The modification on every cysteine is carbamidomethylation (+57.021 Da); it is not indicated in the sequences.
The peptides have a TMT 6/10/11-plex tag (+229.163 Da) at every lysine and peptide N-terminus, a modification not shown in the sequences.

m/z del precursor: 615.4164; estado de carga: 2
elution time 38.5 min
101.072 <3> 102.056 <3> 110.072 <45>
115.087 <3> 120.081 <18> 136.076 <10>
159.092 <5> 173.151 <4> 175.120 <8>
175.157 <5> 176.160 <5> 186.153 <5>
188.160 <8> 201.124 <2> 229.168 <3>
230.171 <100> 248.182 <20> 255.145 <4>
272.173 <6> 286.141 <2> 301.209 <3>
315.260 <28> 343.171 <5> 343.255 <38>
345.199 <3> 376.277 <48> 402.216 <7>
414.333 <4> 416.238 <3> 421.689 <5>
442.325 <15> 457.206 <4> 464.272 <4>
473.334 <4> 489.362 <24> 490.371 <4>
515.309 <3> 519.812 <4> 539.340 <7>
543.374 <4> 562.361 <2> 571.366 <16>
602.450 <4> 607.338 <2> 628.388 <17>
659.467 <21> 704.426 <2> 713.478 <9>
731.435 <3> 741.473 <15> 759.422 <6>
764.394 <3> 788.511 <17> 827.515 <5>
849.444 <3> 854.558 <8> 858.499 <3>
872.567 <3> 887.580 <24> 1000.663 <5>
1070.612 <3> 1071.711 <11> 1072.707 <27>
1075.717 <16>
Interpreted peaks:
102.06,immonium E
230.17,intact tag
286.14,int. VEG
315.26,a1
343.26,b1
376.28,y1
414.33,a2
442.33,b2
489.36,y2
543.37,a3
571.37,b3
602.45,y3
628.39,b4
659.47,y4
713.48,a5
741.47,b5
788.51,y5
854.56,b6
887.58,y6
Ranked matches: {"IVEGILK": "99%"}
Mods: only the fixed ones
Elemental formula: C52[13C]8H106N10[15N]2O14
Calculated mass: 1228.8161 Da
Share of listed intensity explained: 57%
Bond coverage: 6 of 6
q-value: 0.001
Species: Homo sapiens

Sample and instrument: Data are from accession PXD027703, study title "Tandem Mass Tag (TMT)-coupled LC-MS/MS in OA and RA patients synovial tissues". This one is from Homo sapiens. Synovial tissue lysed in SDT buffer (SDS, Tris, DTT), trypsin digestion, TMT labelling, high pH reversed-phase fractionation into fractions, LC-MS/MS on Q Exactive. The sample: run type: fraction series; material: synovial tissue; mixed groups: rheumatoid arthritis pools and osteoarthritis pools; extract: high pH reversed-phase peptide fraction. Protein cleavage by trypsin. Setup: Q Exactive, HCD.